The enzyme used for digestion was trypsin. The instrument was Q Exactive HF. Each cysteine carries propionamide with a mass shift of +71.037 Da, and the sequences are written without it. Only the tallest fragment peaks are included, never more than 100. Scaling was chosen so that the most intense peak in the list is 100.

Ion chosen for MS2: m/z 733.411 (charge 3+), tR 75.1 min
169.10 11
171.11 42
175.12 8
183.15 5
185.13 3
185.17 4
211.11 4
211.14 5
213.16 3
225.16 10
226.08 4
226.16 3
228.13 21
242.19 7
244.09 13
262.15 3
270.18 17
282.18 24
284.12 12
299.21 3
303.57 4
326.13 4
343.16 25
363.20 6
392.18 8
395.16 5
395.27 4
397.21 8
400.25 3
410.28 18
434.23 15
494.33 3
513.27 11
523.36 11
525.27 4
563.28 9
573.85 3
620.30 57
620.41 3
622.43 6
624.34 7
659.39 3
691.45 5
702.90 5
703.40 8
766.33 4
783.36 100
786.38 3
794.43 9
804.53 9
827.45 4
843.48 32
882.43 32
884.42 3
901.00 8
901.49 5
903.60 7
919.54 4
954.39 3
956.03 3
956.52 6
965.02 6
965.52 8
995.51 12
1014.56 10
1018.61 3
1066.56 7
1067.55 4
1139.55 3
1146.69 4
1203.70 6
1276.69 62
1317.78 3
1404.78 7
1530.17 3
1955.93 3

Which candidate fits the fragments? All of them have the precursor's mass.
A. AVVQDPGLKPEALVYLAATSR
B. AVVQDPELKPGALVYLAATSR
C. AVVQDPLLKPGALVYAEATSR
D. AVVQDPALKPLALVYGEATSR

Option D, AVVQDPALKPLALVYGEATSR.

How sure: 0.99
Peak assignments: internal PA at 169.10, b2 at 171.11, y1 at 175.12, internal PL-28 at 183.15, internal AL at 185.13, internal LV-28 at 185.17, internal PL at 211.14, internal LV at 213.16, internal VQ at 228.13, a3 at 242.19, internal QD at 244.09, y2 at 262.15, b3 at 270.18, internal PAL at 282.18, internal DPA at 284.12, internal VQD at 343.16, y3 at 363.20, y7(2+) at 392.18, internal PLAL at 395.27, internal DPAL at 397.21, internal PALK at 410.28, y4 at 434.23, internal PLALV at 494.33, b5 at 513.27, y10-17(2+) at 525.27, y5 at 563.28, y6 at 620.30, internal PALKPL at 620.41, y13(2+) at 702.90, y13(2+) M+1 at 703.40, y7-17 at 766.33, y7 at 783.36, b8 at 794.43, y16(2+) at 843.48, y8 at 882.43, y17(2+) at 901.00, y18-18(2+) at 956.03, y18-17(2+) at 956.52, y18(2+) at 965.02, y18(2+) M+1 at 965.52, y9 at 995.51, y19(2+) at 1014.56, y10 at 1066.56, b12 at 1203.70, y12 at 1276.69, y13 at 1404.78